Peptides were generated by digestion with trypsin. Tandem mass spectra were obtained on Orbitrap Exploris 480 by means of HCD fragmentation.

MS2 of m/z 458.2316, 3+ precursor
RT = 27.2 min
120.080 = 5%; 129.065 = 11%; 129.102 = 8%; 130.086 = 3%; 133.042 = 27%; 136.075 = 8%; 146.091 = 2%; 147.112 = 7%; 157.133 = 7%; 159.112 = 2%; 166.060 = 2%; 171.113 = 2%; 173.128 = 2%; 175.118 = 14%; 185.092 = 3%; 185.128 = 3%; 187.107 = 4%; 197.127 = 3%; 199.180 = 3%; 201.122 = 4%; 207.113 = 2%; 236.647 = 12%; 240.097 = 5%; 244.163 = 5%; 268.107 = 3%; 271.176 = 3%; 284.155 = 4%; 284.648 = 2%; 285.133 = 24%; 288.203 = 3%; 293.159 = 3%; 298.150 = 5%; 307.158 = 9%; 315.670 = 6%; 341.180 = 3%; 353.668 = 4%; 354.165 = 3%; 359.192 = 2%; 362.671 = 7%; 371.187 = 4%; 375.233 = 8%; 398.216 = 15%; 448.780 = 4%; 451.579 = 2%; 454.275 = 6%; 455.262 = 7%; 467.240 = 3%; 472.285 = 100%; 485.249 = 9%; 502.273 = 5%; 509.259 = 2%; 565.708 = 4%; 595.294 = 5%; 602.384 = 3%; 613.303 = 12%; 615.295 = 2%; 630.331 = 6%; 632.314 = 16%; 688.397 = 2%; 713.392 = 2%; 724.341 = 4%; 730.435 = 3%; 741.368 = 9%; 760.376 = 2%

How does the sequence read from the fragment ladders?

Precursor m/z 458.2316 at 3+ works out to 1371.673 Da neutral mass.

y ladder, read from the C-terminal end, beginning with water plus a proton (19.018):
y1 175.118: +156.100 = R
y2 288.203: +113.085 = L/I
y3 375.233: +87.030 = S
y4 472.285: +97.052 = P
y5 632.314: +160.029 = C(+57.02)
y6 760.376: +128.062 = Q
From the last y ion to the intact peptide (MH+): 612.30 = an unassigned stretch

The b-ion series, read from the N-terminus, with a start of 1.007 (one proton):
b2 285.133: +284.126 = a gap that may be F + H (this step gives no order)
b3 398.216: +113.083 = L/I
b4 485.249: +87.033 = S
b5 613.303: +128.054 = Q
b6 741.368: +128.065 = Q

Sequence with mass gaps: (284.126 Da)LSQQC[Carbamidomethyl]PSLR. I and L are not distinguished.

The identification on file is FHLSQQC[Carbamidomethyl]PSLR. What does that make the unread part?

FH weighs 284.127, for the gap of 284.126.
The whole peptide comes to 1371.672 Da, against 1371.673 measured.

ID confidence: 0.99
Matched peaks: 175.118 (y(1)); 288.203 (y(2)); 375.233 (y(3)); 472.285 (y(4)); 236.647 (y(4)++); 632.314 (y(5)); 760.376 (y(6)); 285.133 (b(2)); 398.216 (b(3)); 485.249 (b(4)); 613.303 (b(5)); 307.158 (b(5)++); 741.368 (b(6)); 371.187 (b(6)++); 271.176 (y(2)-NH3); 454.275 (y(4)-H2O); 455.262 (y(4)-NH3); 615.295 (y(5)-NH3); 467.240 (b(4)-H2O); 595.294 (b(5)-H2O); 298.150 (b(5)-H2O++); 724.341 (b(6)-NH3); 362.671 (b(6)-NH3++); 173.128 (internal-LS-CO); 185.092 (internal-PS); 201.122 (internal-LS); 120.080 (Imm-F); 133.042 (Imm-C(cam))